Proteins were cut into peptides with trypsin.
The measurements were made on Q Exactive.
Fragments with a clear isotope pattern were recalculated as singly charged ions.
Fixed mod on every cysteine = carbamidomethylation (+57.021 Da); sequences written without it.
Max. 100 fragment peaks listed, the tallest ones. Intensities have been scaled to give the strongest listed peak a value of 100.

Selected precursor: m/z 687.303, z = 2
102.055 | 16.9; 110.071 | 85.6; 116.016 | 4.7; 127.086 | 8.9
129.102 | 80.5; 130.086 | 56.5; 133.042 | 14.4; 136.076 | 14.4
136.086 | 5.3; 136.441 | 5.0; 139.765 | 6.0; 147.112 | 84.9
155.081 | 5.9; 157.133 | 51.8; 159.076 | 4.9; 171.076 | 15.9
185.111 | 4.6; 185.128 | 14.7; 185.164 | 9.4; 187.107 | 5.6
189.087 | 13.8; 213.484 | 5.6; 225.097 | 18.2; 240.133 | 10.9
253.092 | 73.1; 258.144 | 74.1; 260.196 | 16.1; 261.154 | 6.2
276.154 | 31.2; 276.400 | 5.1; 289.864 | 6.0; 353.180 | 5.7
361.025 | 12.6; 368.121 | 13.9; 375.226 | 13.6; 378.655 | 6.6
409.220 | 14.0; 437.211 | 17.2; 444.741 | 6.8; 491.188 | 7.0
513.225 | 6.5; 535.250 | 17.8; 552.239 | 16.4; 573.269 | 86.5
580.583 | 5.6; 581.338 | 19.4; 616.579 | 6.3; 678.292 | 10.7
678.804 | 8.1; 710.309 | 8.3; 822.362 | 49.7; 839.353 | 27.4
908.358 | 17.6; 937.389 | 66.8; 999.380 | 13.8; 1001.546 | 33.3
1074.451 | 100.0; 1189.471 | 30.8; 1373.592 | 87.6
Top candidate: ALDHDGTECVEK
Confidence in the match: 99%
Runners-up: none
PTMs: only the fixed ones
Formula: C55H88N16O23S
Share of listed intensity explained: 75%
Cleavages seen: 9 of 11
Measured neutral mass: 1372.591 Da
Fragment matches: {"y1": 147.112, "y2": 276.154, "y3": 375.226, "y4": 535.250, "y7": 822.362, "y8": 937.389, "y9": 1074.451, "y10": 1189.471, "b2": 185.128, "b4": 437.211, "b5": 552.239, "b7": 710.309, "b8": 839.353, "b9": 999.380, "y1-H2O": 129.102, "y1-NH3": 130.086, "y2-H2O": 258.144, "b9-H2O 2+": 491.188, "a2": 157.133, "a4": 409.220, "precursor-H2O 2+": 678.292, "precursor": 1373.592, "GT internal": 159.076, "DH-CO internal": 225.097, "DH internal": 253.092, "DHD internal": 368.121, "immonium E": 102.055, "immonium H": 110.071, "immonium C(cam)": 133.042}